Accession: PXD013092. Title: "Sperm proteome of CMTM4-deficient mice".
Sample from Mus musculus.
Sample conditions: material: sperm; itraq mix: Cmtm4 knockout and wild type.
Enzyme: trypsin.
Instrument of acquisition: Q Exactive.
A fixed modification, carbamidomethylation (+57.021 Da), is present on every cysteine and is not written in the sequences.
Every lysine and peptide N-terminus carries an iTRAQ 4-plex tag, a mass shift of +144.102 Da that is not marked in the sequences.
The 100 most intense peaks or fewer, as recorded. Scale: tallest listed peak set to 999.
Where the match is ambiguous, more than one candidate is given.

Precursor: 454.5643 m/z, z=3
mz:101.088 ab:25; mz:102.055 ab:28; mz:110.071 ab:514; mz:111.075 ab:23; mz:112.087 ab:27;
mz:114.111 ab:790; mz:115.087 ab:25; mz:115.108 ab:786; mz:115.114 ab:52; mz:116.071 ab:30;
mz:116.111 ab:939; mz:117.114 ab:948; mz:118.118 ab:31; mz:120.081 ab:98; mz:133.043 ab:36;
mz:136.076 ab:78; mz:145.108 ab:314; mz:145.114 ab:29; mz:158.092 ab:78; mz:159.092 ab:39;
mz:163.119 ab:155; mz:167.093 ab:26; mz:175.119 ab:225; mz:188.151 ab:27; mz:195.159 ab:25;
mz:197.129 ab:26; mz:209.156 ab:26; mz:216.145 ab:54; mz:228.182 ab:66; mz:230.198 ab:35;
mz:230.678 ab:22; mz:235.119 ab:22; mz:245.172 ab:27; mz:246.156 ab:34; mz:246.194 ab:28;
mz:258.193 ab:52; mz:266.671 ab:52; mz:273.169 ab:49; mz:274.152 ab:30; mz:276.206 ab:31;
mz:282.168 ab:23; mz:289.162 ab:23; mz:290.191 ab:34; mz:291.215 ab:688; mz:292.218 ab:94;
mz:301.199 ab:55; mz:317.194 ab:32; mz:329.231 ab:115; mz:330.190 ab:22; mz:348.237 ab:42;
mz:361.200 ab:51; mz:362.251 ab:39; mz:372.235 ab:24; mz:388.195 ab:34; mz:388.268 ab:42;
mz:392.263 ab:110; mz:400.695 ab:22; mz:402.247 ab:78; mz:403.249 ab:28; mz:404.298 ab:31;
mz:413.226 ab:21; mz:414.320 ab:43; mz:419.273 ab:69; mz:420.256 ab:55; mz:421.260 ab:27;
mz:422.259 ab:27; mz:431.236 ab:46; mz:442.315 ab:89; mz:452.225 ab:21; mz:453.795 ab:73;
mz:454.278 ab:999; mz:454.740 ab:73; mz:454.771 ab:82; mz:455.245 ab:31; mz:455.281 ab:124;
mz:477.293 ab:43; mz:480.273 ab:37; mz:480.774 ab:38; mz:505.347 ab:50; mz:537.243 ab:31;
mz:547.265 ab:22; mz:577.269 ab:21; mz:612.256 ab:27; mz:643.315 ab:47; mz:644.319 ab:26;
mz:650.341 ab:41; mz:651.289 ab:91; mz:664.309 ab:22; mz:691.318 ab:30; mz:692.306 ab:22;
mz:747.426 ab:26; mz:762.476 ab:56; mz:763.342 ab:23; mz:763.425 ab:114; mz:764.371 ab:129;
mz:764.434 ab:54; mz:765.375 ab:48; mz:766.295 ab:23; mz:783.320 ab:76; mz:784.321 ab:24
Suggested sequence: ALLHGNCYNR
Estimated probability: 99%
Mods: only the fixed ones | Molecular formula: C55[13C]3H92N19[15N]O16S | Calculated monoisotopic mass: 1360.6792 Da | Backbone bonds with an ion: 8 of 9 | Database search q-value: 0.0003 | Protein match: Carnitine O-palmitoyltransferase 1, muscle isoform (Cpt1b, Q924X2) | Protein positions: 442-451 | Precursor neutral mass: 1360.671 Da
Peaks accounted for: 175.119 y1 +R, 289.162 y2 +N, 452.225 y3 +Y, 612.256 y4 +C, 783.320 y6 +GN, 216.145 b1 +A, 329.231 b2 +L, 442.315 b3 +L, 290.191 b4(2+) +H, 158.092 y1-NH3, 766.295 y6-NH3, 188.151 a1, 414.320 a3, 110.071 H immonium, 112.087 R-NH3 immonium, 133.043 C(cam) immonium, 136.076 Y immonium, 145.108 tag ion, 114.111 tag reporter, 115.108 tag reporter, 115.114 tag reporter, 116.111 tag reporter, 117.114 tag reporter, 111.075 H immonium M+1, 118.118 tag reporter M+1, 784.321 y6 M+1